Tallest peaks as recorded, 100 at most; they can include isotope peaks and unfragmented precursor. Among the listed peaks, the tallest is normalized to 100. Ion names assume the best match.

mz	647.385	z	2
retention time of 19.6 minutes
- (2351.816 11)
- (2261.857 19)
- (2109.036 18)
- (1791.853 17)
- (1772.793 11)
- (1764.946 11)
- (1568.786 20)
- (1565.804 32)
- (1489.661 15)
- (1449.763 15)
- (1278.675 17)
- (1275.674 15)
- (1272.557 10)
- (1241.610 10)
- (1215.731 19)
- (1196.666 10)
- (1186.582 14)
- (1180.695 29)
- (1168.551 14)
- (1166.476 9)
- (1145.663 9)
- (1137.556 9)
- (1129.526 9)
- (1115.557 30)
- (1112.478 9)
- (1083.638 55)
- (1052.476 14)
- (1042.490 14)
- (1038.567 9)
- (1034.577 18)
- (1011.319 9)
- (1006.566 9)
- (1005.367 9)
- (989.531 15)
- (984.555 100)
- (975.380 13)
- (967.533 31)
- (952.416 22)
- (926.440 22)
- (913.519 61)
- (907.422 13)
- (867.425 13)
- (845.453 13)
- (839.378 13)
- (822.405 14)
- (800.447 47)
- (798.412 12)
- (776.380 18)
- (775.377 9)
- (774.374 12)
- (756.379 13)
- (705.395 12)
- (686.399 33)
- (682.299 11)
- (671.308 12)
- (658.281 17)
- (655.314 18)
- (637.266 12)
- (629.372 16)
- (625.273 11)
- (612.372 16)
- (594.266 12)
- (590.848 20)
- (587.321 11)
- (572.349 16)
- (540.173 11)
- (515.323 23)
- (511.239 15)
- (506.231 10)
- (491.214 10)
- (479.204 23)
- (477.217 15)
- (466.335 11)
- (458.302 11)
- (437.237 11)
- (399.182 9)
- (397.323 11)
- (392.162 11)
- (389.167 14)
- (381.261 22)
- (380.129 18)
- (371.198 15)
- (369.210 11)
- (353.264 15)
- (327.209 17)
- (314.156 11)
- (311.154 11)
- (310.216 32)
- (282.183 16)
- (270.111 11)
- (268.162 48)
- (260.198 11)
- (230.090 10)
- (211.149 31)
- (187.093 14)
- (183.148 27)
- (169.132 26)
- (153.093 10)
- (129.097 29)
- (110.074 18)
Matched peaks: 260.20: y2 +KI | 458.30: y4 +PT | 515.32: y5 +G | 629.37: y6 +N | 686.40: y7 +G | 800.45: y8 +N | 913.52: y9 +I | 984.56: y10 +A | 1083.64: y11 +V | 1180.70: y12 +P | 590.85: y12++ | 211.15: b2 +LP | 310.22: b3 +V | 381.26: b4 +A | 1034.58: b11 | 967.53: y10-NH3 | 1145.66: b12-NH3 | 183.15: a2 | 353.26: a4 | 327.21: int PTK
Assignment: LPVAINGNGPTKI
ID confidence: near certain
Other possibilities: none close
Calculated monoisotopic mass: 1292.7452 Da
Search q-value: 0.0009
Species: Homo sapiens
Neutral mass: 1292.755 Da
Residues the ladder does not order: P10-T11, K12-I13

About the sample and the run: The sample was prepared from Homo sapiens. Was there a digestion step? No, the peptides were measured without protease treatment. The instrument was TripleTOF 5600.